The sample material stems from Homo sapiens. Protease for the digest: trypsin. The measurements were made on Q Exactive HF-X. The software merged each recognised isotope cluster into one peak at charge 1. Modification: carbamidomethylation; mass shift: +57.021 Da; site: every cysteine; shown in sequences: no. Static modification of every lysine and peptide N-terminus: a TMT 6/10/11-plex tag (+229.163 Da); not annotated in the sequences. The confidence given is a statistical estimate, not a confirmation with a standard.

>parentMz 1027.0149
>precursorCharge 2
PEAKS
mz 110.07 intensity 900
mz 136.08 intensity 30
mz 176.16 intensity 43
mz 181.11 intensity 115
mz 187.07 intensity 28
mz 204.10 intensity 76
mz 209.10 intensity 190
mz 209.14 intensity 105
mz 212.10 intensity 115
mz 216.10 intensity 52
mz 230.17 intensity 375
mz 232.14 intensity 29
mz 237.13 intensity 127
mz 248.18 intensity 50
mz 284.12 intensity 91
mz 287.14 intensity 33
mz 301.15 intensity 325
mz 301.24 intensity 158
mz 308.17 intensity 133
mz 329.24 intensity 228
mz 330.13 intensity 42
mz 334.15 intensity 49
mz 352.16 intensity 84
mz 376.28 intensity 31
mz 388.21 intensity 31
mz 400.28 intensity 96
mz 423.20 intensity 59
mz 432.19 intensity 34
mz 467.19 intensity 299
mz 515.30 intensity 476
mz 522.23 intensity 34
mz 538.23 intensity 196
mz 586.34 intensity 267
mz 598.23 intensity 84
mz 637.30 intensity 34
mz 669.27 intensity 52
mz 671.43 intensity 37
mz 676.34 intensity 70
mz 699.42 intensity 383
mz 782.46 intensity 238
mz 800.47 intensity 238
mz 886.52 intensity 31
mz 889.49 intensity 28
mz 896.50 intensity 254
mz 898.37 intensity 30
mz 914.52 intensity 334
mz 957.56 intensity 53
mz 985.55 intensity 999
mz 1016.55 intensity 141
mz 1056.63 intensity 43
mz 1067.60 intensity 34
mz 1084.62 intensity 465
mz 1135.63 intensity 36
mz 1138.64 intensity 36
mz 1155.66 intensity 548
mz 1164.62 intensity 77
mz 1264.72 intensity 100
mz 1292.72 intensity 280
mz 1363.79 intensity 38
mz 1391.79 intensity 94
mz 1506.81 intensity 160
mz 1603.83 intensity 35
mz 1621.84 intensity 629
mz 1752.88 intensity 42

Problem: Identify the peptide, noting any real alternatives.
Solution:
1) VADALTNAVAHVDDMPNA | near certain, 99%

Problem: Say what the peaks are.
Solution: immonium H (110.07), int(AH-CO) (181.11), y2-NH3 (187.07), y2 (204.10), int(AH) (209.10), int(HV-CO) (209.14), int(PN) (212.10), int(TN) (216.10), tag ion (230.17), int(HV) (237.13), y3-NH3 (284.12), int(TNA) (287.14), y3 (301.15), a1 (301.24), int(VAH) (308.17), b1 (329.24), int(VDD) (330.13), int(HVD) (352.16), b2 (400.28), int(AHVD) (423.20), y4 (432.19), int(HVDD) (467.19), b3 (515.30), b4 (586.34), a5 (671.43), b5 (699.42), b6-H2O (782.46), b6 (800.47), a7 (886.52), b7-H2O (896.50), y8 (898.37), b7 (914.52), a8 (957.56), b8 (985.55), a9 (1056.63), b9-NH3 (1067.60), b9 (1084.62), b10-NH3 (1138.64), b10 (1155.66), a11 (1264.72), b11 (1292.72), a12 (1363.79), b12 (1391.79), b13 (1506.81), b14-H2O (1603.83), b14 (1621.84), b15 (1752.88)